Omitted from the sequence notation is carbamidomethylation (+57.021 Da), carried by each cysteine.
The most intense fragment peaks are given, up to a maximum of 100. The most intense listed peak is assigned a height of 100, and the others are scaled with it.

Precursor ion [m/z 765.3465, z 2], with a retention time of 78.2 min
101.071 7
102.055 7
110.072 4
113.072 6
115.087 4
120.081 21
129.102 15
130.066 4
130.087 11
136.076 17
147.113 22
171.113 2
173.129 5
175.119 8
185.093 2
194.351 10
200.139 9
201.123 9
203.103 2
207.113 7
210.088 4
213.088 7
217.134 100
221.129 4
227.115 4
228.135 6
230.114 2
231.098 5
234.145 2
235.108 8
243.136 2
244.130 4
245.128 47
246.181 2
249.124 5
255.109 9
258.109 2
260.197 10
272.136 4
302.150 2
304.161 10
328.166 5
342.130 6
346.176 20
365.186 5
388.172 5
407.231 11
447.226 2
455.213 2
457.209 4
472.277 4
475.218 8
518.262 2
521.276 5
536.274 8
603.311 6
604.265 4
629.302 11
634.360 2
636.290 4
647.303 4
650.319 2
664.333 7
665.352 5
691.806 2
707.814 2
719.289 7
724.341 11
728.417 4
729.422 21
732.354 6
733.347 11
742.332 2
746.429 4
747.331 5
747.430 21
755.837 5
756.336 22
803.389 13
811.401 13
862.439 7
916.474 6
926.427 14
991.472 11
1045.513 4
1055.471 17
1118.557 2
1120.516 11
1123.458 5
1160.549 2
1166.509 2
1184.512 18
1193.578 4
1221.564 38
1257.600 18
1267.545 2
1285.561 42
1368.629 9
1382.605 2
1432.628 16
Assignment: PFTEEDFQEM(ox)IK
Estimated probability: 0.99
Alternative assignments: n/a
Molecular formula: C68H100N14O24S
Calculated monoisotopic mass: 1528.6756 Da
Mass error: +1.9 ppm
Explained intensity: 64%
Bond coverage: 11 of 11
Species: Homo sapiens
Precursor neutral mass: 1528.678 Da
Fragment assignments: 217.134 = a2, 245.128 = b2, 1285.561 = y10, 1221.564 = y10-CH4SO, 147.113 = y1, 756.336 = prec-H2O++, 120.081 = imm. F, 346.176 = b3, 1184.512 = y9, 1055.471 = y8, 1432.628 = y11, 129.102 = y1-H2O, 926.427 = y7, 811.401 = y6, 991.472 = y8-CH4SO, 733.347 = prec-CH4SO++, 130.087 = y1-NH3, 407.231 = y3, 1120.516 = y9-CH4SO, 260.197 = y2, 1368.629 = y11-CH4SO, 475.218 = b4, 536.274 = y4, 664.333 = y5, 101.071 = imm. Q, 102.055 = imm. E, 213.088 = int TE-H2O, 719.289 = b6, 249.124 = int FT, 328.166 = b3-H2O, 1123.458 = b9, 231.098 = int TE, 647.303 = y5-NH3, 221.129 = int FT-CO, 457.209 = b4-H2O, 472.277 = y4-CH4SO, 604.265 = b5, 227.115 = b2-H2O, 1166.509 = y9-H2O, 707.814 = y11-H2O++, 1267.545 = y10-H2O, 203.103 = int TE-CO, 447.226 = a4, 230.114 = int QE-CO, 518.262 = y4-H2O, 258.109 = int QE

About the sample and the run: The material is from Homo sapiens. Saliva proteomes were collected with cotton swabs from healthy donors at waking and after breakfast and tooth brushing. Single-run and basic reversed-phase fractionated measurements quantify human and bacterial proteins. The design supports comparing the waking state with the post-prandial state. The sample: material: saliva; clinical group: healthy; fraction: 2. Protease used: trypsin. Fragmentation | HCD.